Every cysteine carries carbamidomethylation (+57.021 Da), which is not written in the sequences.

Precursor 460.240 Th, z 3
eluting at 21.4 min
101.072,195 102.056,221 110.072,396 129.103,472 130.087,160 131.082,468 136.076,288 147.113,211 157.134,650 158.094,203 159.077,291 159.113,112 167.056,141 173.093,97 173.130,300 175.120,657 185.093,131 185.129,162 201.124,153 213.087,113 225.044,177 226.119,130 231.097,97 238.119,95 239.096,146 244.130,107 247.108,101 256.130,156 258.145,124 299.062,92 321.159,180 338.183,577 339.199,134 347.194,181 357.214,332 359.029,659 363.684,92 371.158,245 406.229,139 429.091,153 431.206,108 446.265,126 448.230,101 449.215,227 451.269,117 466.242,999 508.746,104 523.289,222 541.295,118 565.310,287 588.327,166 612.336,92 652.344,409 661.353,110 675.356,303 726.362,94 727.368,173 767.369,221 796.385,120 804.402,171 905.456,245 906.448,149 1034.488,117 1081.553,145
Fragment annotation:
ion	m/z
y1 +R	175.120
y2 +Y	338.183
y3 +Q	466.242
y4 +V	565.310
y5 +S	652.344
y6 +D	767.369
b2 +KD	244.130
b3 +L	357.214
b5 +PS	541.295
b6 +A	612.336
b7 +D	727.368
y1-NH3	158.094
y2-NH3	321.159
y3-NH3	449.215
b2-H2O	226.119
b5-H2O	523.289
b8-H2O	796.385
b9-H2O++	448.230
internal PSA-H2O	238.119
internal PSA	256.130
internal PSAD	371.158
immonium Q	101.072
immonium Y	136.076
ID: KDLPSADSVQYR
Confidence: good
Not ruled out: none in contention
Formula: C59H95N17O21
From protein: Nuclear pore complex protein Nup205 (NUP205, Q92621)
Protein positions: 571-582
Neutral mass: 1377.698 Da

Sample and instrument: The sample derives from Homo sapiens. The sample: material: ejaculated spermatozoa. Proteins were digested with trypsin. The peptide ions were fragmented by HCD.